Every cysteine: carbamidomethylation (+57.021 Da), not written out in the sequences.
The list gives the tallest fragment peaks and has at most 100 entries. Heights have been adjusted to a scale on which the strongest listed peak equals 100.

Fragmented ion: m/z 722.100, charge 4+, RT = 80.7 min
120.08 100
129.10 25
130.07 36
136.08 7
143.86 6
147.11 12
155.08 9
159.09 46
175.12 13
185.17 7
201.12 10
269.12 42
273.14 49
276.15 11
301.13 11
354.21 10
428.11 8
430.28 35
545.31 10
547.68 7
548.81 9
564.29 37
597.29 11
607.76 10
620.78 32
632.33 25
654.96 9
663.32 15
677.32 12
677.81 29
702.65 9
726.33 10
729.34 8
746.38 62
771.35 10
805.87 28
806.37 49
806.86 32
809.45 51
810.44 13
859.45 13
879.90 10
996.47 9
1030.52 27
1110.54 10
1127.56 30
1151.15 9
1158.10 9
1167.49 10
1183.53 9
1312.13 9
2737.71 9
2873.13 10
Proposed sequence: NWKPYHQDGN(+0.98)IWAFPGNINSDGVVR
P(correct): 0.50
Alternatives: NWKPYHQ(+0.98)DGNIWAFPGNINSDGVVR, 0.30; NWKPYHQDGNIWAFPGNINSDGVVR selected as M+1, 0.05; N(+0.98)WKPYHQDGNIWAFPGNINSDGVVR, 0.05
Protein match: Contactin-associated protein-like 2 (CNTNAP2, Q9UHC6)
Protein's organism: Homo sapiens
Precursor neutral mass: 2884.371 Da
Explained peaks for the first candidate: 175.12 y1; 430.28 y4; 545.31 y5; 632.33 y6; 746.38 y7; 859.45 y8; 1030.52 y10; 1127.56 y11; 564.29 y11^2; 301.13 b2; 677.81 b11^2; 806.37 b13^2; 879.90 b14^2; 729.34 y7-NH3; 1110.54 y11-NH3; 273.14 a2; 155.08 int. PG; 269.12 int. PGN; 120.08 imm(F); 136.08 imm(Y); 159.09 imm(W)

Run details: The sample originates from Homo sapiens. Label-free quantitative proteomics of cerebrospinal fluid from patients with neuronopathic (type 3) Gaucher disease compared with age-matched controls, to find markers of brain pathology. Each subject's CSF was injected in technical triplicate. Sample details: material: cerebrospinal fluid; method: label-free nanoLC-MS/MS, Q Exactive DDA Top12. Precursors were fragmented using HCD.